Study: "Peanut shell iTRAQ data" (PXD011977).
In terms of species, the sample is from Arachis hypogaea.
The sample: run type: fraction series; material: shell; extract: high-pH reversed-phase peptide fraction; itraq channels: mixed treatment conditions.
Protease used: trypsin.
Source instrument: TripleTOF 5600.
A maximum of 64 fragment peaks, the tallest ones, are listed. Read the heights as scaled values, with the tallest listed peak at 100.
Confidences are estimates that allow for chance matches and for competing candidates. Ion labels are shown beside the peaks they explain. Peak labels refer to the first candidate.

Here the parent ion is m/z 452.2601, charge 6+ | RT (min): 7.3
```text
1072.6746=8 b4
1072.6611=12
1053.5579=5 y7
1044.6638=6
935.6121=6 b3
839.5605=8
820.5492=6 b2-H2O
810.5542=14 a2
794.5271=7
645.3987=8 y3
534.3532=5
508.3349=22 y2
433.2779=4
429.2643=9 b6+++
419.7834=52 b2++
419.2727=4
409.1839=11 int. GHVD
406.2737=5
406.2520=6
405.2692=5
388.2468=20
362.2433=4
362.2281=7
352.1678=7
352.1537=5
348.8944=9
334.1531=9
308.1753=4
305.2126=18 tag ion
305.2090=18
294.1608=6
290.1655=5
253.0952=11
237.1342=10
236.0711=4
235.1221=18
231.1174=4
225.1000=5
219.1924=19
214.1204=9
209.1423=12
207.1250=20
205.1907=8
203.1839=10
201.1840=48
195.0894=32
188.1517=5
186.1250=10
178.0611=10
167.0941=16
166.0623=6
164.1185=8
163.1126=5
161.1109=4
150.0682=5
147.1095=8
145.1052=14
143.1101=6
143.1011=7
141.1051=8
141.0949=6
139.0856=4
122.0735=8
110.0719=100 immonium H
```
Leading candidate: [+304.2054]-TK[+304.2054]PHVNVGTIGHVDHGK[+304.2054], 0.90
Modified residues: an iTRAQ 8-plex tag on the N-terminus, an iTRAQ 8-plex tag on K2 and an iTRAQ 8-plex tag on K17
Calculated monoisotopic mass: 2707.5650 Da
Precursor error: -17.7 ppm
Intensity explained: 34%
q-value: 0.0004
Neutral mass: 2707.517 Da